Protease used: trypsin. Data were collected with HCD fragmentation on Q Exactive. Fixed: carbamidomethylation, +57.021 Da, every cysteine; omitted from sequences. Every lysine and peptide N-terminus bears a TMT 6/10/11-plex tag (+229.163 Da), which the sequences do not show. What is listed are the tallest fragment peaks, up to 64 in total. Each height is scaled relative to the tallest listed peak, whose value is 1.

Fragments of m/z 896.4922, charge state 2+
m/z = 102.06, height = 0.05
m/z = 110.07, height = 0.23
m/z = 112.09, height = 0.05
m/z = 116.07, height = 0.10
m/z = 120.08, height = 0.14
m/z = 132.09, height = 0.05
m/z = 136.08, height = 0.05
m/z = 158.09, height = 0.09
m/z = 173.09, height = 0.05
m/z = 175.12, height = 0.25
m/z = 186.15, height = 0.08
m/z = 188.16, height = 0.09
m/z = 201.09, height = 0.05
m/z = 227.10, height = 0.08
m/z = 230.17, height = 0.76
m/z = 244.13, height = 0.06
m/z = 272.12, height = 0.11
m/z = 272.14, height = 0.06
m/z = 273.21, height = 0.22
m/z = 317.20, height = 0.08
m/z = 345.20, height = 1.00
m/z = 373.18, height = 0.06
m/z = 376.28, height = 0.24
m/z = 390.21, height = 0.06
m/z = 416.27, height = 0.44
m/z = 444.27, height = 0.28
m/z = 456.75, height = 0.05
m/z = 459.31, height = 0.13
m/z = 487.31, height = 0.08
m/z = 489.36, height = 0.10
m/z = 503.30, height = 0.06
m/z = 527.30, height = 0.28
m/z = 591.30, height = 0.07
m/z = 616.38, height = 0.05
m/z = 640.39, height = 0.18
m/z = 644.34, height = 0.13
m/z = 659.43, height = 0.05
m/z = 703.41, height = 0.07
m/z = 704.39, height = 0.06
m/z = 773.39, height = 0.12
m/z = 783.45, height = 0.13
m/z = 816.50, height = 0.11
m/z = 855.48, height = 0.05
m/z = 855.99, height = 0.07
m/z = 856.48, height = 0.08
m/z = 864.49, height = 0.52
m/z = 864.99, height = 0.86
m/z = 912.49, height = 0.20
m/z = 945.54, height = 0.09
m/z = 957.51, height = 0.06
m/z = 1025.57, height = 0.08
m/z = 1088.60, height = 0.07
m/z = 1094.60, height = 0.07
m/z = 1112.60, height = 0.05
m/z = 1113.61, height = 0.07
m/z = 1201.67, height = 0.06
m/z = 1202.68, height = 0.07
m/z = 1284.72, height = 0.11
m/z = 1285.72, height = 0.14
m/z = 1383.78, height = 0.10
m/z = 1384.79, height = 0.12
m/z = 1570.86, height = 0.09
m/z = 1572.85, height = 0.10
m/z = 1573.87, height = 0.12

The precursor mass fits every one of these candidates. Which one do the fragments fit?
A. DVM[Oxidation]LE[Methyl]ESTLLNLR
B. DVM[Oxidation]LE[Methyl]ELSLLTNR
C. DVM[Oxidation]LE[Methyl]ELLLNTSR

B, which is DVM[Oxidation]LE[Methyl]ELSLLTNR.

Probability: 85%
Fragment matches: immonium E 102.06; immonium R-NH3 112.09; y1-NH3 158.09; y1 175.12; cleaved tag 230.17; y2-NH3 272.14; a1 317.20; b1 345.20; y3-NH3 373.18; y3 390.21; a2 416.27; b2 444.27; y4 503.30; b3-CH4SO 527.30; b3 591.30; y5 616.38; b4-CH4SO 640.39; y6 703.41; b4 704.39; b5-CH4SO 783.45; y7 816.50; precursor-CH4SO++ 864.49; precursor-CH4SO++ 13C 864.99; b6-CH4SO 912.49; y8 945.54; y9 1088.60; b8-CH4SO 1112.60; b8-CH4SO 13C 1113.61; y10 1201.67; y10 13C 1202.68; y11-CH4SO 1284.72; y11-CH4SO 13C 1285.72; y12-CH4SO 1383.78; y12-CH4SO 13C 1384.79